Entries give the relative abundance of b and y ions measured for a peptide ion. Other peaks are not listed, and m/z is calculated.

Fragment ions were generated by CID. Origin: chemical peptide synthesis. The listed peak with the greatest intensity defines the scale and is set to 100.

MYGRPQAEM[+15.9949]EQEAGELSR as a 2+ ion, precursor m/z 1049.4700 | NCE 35
-----
632.336 / 33 y6+
889.437 / 33 y8+
933.425 / 33 b8+
1018.480 / 100 y9+
1209.503 / 17 b10+
1466.604 / 17 b12+
1590.706 / 17 y14+
-----

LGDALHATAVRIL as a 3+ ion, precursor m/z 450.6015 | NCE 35
-----
171.113 / 4 b2+
286.140 / 2 b3+
304.164 / 2 b6++
339.682 / 2 b7++
357.177 / 1 b4+
390.206 / 2 b8++
401.287 / 1 y3+
440.772 / 3 y8++
497.314 / 4 y9++
500.355 / 2 y4+
532.832 / 8 y10++
553.309 / 2 b11++
571.393 / 3 y5+
590.346 / 30 y11++
609.851 / 7 b12++
618.857 / 100 y12++
672.440 / 3 y6+
743.477 / 3 y7+
-----

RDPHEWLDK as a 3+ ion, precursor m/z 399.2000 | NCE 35
-----
147.113 / 1 y1+
253.627 / 2 b4++
272.135 / 65 b2+
375.224 / 1 y3+
414.206 / 2 y6++
462.732 / 100 y7++
525.244 / 6 b8++
561.303 / 1 y4+
690.346 / 3 y5+
-----

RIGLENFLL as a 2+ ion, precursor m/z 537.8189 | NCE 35
-----
245.186 / 15 y2+
392.254 / 2 y3+
415.730 / 32 b7++
440.298 / 3 b4+
472.272 / 100 b8++
506.297 / 4 y4+
569.341 / 4 b5+
635.340 / 2 y5+
683.383 / 4 b6+
805.445 / 1 y7+
830.452 / 46 b7+
943.536 / 17 b8+
-----